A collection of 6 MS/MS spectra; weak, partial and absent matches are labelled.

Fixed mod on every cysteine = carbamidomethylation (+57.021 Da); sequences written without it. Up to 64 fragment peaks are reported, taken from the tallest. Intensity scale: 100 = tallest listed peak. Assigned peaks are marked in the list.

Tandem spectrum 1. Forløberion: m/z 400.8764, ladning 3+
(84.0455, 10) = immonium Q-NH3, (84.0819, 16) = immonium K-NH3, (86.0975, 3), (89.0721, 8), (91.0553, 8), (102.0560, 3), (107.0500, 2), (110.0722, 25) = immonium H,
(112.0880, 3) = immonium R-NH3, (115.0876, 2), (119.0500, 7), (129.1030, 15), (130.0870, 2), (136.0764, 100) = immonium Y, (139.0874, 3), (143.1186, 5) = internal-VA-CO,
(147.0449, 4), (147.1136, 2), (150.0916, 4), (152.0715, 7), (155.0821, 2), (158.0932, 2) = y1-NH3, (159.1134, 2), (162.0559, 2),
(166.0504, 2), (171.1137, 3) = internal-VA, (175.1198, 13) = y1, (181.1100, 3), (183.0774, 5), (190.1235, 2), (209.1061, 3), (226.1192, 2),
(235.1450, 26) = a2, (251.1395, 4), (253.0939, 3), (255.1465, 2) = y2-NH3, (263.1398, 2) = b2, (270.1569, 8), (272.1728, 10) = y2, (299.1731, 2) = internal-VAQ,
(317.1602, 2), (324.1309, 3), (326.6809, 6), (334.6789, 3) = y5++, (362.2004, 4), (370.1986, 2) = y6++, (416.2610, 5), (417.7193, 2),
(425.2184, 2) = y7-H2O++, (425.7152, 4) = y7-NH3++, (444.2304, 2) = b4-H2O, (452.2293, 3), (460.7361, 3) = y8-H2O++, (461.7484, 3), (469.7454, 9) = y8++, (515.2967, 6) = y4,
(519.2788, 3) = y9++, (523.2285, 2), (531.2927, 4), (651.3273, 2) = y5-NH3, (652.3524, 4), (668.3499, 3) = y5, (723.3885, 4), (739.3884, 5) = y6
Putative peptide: YVAQAH(+15.99)DKPR
Conf.: about even, 60%
Lower-ranked matches: none of these (about even, 40%)

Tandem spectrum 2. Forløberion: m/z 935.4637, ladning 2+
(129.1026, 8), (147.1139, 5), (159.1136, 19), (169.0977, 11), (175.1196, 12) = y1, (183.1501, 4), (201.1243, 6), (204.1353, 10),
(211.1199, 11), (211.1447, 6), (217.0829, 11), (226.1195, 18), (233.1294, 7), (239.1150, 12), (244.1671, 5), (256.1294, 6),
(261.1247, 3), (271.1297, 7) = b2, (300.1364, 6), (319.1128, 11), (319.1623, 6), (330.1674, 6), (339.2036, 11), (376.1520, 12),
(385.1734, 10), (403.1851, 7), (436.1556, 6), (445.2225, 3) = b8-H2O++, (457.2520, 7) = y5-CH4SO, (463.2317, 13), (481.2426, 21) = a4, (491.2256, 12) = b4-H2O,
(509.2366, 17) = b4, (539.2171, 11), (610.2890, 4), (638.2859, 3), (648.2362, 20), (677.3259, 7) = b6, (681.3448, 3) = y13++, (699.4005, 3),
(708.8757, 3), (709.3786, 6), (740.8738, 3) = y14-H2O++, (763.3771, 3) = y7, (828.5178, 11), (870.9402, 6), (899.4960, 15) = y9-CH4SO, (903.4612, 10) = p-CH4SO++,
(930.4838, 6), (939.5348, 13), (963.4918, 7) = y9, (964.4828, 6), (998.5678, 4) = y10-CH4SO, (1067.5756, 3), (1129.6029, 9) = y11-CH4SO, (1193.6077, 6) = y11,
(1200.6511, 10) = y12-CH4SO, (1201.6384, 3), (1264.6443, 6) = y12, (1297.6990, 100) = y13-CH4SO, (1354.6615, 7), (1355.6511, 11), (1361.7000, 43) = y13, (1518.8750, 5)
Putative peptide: (+42.01)-LDTHPAMVTVLEM(+15.99)GAAR
Conf.: less likely, 35%
Lower-ranked matches: none of these (more likely than not, 65%)

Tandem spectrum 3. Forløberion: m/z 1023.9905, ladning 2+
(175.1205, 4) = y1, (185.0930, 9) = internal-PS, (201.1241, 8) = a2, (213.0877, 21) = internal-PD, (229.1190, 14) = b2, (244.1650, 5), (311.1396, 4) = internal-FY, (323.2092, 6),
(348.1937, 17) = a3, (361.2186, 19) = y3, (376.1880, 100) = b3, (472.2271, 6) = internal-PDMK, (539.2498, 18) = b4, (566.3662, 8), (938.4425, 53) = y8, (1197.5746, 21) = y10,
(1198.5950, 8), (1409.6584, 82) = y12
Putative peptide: (+27.99)-SIFYVPDMKPSMFDVSR
Conf.: more likely than not, 75%
Lower-ranked matches: S(+27.99)IFYVPDMKPSMFDVSR (less likely, 10%); none of these (less likely, 15%)

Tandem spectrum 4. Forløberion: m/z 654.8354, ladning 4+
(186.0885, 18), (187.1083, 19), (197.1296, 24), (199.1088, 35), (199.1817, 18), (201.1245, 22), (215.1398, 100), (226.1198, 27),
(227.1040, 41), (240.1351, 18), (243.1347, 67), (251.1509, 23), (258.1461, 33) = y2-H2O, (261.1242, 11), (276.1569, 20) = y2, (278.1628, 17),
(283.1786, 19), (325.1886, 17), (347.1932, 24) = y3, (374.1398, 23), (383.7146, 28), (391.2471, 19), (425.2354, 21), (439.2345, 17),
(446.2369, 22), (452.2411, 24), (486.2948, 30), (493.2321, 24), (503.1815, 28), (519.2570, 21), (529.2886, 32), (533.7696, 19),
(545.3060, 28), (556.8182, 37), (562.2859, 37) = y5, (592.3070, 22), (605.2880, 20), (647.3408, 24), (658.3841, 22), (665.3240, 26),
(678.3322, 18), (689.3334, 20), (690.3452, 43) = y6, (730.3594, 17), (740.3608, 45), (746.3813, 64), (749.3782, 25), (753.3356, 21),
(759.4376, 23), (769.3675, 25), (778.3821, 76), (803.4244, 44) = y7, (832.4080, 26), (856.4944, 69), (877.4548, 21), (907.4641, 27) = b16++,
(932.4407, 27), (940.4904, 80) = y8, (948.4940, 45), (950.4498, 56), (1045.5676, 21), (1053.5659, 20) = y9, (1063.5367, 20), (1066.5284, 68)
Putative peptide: (+27.99)-HKLVSDGQALPEMEIHLQTNAEK
Conf.: less likely, 20%
Lower-ranked matches: HKLVS(+27.99)DGQALPEMEIHLQTNAEK (less likely, 5%); none of these (more likely than not, 75%)

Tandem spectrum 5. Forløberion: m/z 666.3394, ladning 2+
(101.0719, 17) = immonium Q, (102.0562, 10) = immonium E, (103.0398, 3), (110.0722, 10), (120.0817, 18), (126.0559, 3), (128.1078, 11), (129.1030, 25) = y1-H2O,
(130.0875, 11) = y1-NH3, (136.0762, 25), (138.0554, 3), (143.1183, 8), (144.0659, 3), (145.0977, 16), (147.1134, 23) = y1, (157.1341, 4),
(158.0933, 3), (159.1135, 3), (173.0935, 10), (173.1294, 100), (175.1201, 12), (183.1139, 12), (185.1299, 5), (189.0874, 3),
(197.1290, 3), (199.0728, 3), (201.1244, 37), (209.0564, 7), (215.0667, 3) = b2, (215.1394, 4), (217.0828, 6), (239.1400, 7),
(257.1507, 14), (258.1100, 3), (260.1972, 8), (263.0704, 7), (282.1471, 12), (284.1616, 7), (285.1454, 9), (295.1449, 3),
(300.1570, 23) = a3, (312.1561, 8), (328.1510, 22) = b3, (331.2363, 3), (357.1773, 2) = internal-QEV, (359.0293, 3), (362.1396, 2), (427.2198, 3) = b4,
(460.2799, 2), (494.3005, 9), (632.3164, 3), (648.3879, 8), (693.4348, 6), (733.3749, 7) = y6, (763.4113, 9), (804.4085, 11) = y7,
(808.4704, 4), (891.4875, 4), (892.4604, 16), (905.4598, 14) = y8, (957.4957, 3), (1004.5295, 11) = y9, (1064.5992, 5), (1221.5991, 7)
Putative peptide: (+27.99)-EGIVTATEQEVK
Conf.: highly likely, 85%
Lower-ranked matches: none of these (less likely, 15%)
Calculated mass: 1330.6616 Da
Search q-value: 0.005
Residues the ladder does not order: E1-G2, T7-V11

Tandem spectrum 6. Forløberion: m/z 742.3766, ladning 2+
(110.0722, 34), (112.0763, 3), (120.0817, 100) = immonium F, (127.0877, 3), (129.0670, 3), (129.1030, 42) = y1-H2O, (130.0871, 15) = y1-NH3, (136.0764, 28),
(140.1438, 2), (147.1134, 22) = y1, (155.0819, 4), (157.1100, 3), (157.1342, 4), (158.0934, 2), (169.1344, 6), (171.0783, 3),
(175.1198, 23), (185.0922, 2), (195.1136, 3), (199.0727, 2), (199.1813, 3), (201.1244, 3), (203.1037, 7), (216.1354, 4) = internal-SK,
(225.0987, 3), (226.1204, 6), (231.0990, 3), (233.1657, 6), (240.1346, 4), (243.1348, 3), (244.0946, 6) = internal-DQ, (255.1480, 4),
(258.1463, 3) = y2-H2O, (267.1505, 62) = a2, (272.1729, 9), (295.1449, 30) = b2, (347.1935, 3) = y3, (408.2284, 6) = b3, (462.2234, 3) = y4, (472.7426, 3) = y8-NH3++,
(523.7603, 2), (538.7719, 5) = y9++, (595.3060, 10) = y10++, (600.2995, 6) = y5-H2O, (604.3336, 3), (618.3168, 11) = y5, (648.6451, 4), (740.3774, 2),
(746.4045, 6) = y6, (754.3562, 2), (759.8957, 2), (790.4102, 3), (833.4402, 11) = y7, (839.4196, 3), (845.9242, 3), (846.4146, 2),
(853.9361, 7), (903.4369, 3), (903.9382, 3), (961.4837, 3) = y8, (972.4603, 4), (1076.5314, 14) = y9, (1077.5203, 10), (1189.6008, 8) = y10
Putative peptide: FFIDQSKK(+27.99)DAEK
Conf.: highly likely, 85%
Lower-ranked matches: none of these (less likely, 15%)
Calculated mass: 1482.7355 Da
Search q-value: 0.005
Residues the ladder does not order: A10-E11

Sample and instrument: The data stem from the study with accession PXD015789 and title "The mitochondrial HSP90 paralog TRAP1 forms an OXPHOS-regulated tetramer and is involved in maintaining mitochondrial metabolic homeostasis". Organism: Homo sapiens. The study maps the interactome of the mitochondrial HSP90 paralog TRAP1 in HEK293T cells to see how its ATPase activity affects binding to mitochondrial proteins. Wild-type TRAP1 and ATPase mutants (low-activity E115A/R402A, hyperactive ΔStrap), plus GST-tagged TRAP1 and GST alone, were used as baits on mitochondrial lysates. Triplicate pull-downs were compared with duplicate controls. Conditions of this sample: strain: HEK293T; material: mitochondrial lysate pull-down; treatment: bait: TRAP1 ΔStrap (hyperactive ATPase). Enzymatic digestion was performed using trypsin. Acquisition: HCD on Q Exactive.